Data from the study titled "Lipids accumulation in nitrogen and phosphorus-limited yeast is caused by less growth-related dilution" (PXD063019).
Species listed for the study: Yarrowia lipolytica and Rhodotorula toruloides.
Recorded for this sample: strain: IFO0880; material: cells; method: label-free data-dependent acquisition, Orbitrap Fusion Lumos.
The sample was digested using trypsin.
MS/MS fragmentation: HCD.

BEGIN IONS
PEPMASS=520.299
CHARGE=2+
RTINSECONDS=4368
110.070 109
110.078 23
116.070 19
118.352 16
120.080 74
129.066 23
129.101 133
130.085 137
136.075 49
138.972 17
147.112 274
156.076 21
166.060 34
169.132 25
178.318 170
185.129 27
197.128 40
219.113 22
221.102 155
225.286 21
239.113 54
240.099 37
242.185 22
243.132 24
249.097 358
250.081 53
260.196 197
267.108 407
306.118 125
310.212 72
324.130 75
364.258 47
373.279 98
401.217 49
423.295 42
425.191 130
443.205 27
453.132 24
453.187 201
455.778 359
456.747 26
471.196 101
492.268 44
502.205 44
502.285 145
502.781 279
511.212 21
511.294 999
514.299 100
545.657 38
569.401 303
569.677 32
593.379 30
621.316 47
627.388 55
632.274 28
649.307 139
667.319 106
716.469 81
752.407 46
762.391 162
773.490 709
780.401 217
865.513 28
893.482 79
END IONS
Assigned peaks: 147.112 [y1]; 260.196 [y2]; 373.279 [y3]; 569.401 [y5]; 716.469 [y6]; 773.490 [y7]; 455.778 [y8 2+]; 267.108 [b2]; 324.130 [b3]; 471.196 [b4]; 667.319 [b6]; 780.401 [b7]; 893.482 [b8]; 129.101 [y1-H2O]; 130.085 [y1-NH3]; 242.185 [y2-H2O]; 249.097 [b2-H2O]; 306.118 [b3-H2O]; 453.187 [b4-H2O]; 649.307 [b6-H2O]; 762.391 [b7-H2O]; 239.113 [a2]; 443.205 [a4]; 752.407 [a7]; 511.294 [precursor-H2O 2+]; 169.132 [int PV-CO]; 197.128 [int PV]; 310.212 [int PVI]; 401.217 [int GFPV]; 423.295 [int PVII]; 110.070 [immonium H]; 120.080 [immonium F]
Proposed sequence: EHGFPVIIK
Certainty: almost certain, 99%
Alternative assignments: none in contention
Formula: C50H78N12O12 | Monoisotopic mass: 1038.5862 Da | Matched intensity: 76% | Bond coverage: 7 of 8 | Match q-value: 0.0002 | Neutral mass: 1038.583 Da